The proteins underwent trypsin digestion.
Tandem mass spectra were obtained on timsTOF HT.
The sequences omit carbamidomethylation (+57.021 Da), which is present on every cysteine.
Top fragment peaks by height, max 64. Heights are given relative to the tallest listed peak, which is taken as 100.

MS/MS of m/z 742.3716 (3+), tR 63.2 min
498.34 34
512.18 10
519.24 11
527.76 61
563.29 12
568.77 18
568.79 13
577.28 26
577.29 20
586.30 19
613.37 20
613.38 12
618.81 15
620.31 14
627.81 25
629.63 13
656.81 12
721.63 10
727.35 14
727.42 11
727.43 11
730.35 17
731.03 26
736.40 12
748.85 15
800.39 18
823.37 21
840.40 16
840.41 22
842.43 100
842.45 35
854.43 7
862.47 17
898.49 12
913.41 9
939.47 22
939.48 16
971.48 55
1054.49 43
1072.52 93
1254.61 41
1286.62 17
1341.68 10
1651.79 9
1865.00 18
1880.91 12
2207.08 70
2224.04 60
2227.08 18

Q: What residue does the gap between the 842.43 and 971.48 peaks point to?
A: Spacing 129.05 -> glutamate (E), residue mass 129.04.

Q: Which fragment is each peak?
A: 498.34 -> y4, 519.24 -> b9-NH3^2, 527.76 -> b9^2, 568.77 -> b10-NH3^2, 577.28 -> b10^2, 577.29 -> y10-H2O^2, 586.30 -> y10^2, 613.37 -> y5, 618.81 -> b11-H2O^2, 627.81 -> b11^2, 727.42 -> y6, 823.37 -> b7-NH3, 840.40 -> b7, 842.43 -> y7, 939.47 -> b8, 971.48 -> y8, 1054.49 -> b9, 1072.52 -> y9, 1254.61 -> b11, 1286.62 -> y11

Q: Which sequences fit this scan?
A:
* LFHEAQNVDVTEDNDPLLR 99%